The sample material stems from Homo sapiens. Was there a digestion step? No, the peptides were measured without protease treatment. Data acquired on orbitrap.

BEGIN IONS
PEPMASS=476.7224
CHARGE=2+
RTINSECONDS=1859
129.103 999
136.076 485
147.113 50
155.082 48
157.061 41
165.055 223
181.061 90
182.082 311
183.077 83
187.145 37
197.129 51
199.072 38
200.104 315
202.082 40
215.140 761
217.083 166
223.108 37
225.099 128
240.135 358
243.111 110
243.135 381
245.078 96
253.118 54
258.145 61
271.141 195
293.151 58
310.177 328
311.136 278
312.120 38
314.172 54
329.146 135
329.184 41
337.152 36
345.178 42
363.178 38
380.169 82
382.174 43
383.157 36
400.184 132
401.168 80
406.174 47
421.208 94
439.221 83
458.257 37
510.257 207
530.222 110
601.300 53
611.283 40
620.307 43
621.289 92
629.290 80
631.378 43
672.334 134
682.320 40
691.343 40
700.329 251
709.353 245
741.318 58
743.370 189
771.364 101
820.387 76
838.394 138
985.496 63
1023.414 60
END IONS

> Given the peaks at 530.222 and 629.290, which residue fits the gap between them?
A residue mass of 99.068, that of valine (V), matches the observed gap of 99.068.

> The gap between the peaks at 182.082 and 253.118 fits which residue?
The residue mass of alanine (A) is 71.037, which matches the gap of 71.036.

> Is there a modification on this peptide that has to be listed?
None.

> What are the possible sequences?
EERDVAAY, 95%

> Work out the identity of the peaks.
ion	m/z
y1	182.082
y2	253.118
b4	530.222
b5	629.290
b6	700.329
b7	771.364
b5-H2O	611.283
b6-H2O	682.320
a5	601.300
a6	672.334
a7	743.370
immonium Y	136.076

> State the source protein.
Tuberin (TSC2, P49815), residues 546 to 553.

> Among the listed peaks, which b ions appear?
b4, b5, b6 and b7.